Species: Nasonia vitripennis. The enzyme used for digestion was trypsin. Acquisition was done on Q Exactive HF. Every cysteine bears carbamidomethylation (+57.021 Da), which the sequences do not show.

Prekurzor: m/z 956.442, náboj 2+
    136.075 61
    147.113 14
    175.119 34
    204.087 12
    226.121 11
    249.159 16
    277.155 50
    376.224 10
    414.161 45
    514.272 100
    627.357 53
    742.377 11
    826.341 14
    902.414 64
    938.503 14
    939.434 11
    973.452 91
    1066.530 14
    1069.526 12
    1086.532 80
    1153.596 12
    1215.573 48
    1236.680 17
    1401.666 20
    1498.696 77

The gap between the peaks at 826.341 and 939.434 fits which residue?
Delta = 113.093; match: leucine or isoleucine (L/I) (residue mass 113.084).

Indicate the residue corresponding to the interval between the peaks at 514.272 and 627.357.
A gap of 113.085 fits leucine or isoleucine (L/I), residue mass 113.084.

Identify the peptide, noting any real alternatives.
SPDNPWELACDLPQNR [0.90]

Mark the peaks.
- 175.12: y1 +R
- 514.27: y4 +PQN
- 627.36: y5 +L
- 742.38: y6 +D
- 902.41: y7 +C
- 973.45: y8 +A
- 1086.53: y9 +L
- 1215.57: y10 +E
- 1401.67: y11 +W
- 1498.70: y12 +P
- 414.16: b4
- 826.34: b7 +PWE
- 939.43: b8 +L

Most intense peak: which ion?
m/z 514.272: y4, the last 4 residues (PQNR), charge 1+.